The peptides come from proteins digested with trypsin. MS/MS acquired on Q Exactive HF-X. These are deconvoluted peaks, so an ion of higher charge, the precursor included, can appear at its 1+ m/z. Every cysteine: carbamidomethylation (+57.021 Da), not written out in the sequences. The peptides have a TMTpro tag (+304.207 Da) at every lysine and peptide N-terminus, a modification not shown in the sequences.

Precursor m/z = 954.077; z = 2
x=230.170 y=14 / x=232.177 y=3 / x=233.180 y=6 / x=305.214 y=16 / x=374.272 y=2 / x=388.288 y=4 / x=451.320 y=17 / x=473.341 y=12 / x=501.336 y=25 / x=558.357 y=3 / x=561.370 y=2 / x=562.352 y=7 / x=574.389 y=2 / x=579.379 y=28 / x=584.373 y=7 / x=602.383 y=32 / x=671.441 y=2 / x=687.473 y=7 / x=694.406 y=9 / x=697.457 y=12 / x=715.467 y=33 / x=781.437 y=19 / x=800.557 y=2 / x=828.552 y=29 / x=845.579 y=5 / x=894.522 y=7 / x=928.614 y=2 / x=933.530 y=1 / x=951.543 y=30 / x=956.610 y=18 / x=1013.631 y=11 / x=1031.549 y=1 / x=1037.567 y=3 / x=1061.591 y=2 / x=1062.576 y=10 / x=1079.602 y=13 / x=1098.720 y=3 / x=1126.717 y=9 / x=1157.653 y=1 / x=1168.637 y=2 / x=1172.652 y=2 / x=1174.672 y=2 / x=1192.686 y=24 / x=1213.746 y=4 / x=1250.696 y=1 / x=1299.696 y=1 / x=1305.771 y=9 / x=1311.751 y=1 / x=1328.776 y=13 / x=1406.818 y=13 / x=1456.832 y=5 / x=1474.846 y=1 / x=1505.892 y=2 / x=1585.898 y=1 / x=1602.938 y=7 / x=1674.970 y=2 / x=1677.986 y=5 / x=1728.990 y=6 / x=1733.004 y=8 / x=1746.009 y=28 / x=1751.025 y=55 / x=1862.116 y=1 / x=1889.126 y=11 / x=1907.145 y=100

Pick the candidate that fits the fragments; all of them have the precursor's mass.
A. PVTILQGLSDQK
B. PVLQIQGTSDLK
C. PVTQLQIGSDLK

Option A, PVTILQGLSDQK. Matched fragment ions of the b and y series: 21 for A, 5 for B and 7 for C.

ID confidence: almost certain
Peaks accounted for: 305.214 [intact tag], 374.272 [a1], 451.320 [y1], 473.341 [a2], 501.336 [b2], 561.370 [y2-H2O], 562.352 [y2-NH3], 574.389 [a3], 579.379 [y2], 584.373 [b3-H2O], 602.383 [b3], 687.473 [a4], 694.406 [y3], 697.457 [b4-H2O], 715.467 [b4], 781.437 [y4], 800.557 [a5], 828.552 [b5], 894.522 [y5], 928.614 [a6], 933.530 [y6-H2O], 951.543 [y6], 956.610 [b6], 1013.631 [b7], 1061.591 [y7-H2O], 1062.576 [y7-NH3], 1079.602 [y7], 1098.720 [a8], 1126.717 [b8], 1174.672 [y8-H2O], 1192.686 [y8], 1213.746 [b9], 1305.771 [y9], 1311.751 [b10-NH3], 1328.776 [b10], 1406.818 [y10], 1456.832 [b11], 1505.892 [y11], 1907.145 [p]